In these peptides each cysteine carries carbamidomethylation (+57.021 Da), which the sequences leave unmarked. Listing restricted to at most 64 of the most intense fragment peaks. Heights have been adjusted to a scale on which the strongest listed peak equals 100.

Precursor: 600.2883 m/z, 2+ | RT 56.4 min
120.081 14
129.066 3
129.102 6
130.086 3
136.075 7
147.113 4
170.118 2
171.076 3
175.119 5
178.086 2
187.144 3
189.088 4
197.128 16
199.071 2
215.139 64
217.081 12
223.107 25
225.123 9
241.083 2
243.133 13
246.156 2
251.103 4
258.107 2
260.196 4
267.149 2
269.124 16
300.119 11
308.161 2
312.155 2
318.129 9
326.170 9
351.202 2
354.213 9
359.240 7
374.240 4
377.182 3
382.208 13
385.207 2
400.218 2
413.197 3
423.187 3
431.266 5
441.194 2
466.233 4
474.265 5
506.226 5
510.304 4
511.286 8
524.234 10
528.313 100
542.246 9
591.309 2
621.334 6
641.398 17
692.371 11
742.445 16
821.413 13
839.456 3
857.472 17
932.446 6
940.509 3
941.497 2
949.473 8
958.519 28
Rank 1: SYQEAFDIAR
Conf.: very strong
Alternatives: none found
Modifications: none | Molecular formula: C53H78N14O18 | Theoretical neutral mass: 1198.5619 Da | Precursor error: +0.2 ppm | Matched intensity: 20% | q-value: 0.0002 | Neutral mass: 1198.562 Da
Peak labels: imm F at 120.08, imm Y at 136.08, y1 at 175.12, a2 at 223.11, y2 at 246.16, b2 at 251.10, y3 at 359.24, y8-H2O^2 at 466.23, y4 at 474.27, y5 at 621.33, y6 at 692.37, y7 at 821.41, y8-NH3 at 932.45, y8 at 949.47

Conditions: The protein sample was treated with trypsin for digestion. Mass spectrometer used: Q Exactive HF.